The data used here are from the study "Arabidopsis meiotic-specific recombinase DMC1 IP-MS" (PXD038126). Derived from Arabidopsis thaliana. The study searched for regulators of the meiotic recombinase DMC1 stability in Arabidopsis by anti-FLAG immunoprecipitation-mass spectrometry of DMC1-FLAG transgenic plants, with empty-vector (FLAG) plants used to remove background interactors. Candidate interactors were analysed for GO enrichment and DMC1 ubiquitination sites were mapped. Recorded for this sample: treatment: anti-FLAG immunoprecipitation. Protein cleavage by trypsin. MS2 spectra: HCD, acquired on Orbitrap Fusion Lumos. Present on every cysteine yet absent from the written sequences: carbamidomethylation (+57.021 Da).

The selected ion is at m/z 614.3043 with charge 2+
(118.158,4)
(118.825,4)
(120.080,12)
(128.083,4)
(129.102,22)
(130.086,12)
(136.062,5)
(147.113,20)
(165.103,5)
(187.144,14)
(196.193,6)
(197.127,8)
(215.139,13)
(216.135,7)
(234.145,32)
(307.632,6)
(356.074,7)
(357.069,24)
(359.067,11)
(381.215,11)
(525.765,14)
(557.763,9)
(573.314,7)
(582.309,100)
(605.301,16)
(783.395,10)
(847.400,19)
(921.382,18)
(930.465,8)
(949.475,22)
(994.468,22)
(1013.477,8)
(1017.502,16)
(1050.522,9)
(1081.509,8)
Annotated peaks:
147.11 → y1
234.15 → y2
381.22 → y3
1013.48 → y8
557.76 → y9++
215.14 → b2
847.40 → b7
994.47 → b8
1081.51 → b9
129.10 → y1-H2O
130.09 → y1-NH3
216.14 → y2-H2O
949.48 → y8-CH4SO
1050.52 → y9-CH4SO
525.77 → y9-CH4SO++
197.13 → b2-H2O
783.40 → b7-CH4SO
930.47 → b8-CH4SO
1017.50 → b9-CH4SO
187.14 → a2
582.31 → parent-CH4SO++
605.30 → parent-H2O++
120.08 → imm F
Sequence: LTAM[Oxidation]REEFSK, probability 99%
Precursor mass error: -2.0 ppm; Matched intensity: 80%; Backbone bonds with an ion: 5 of 9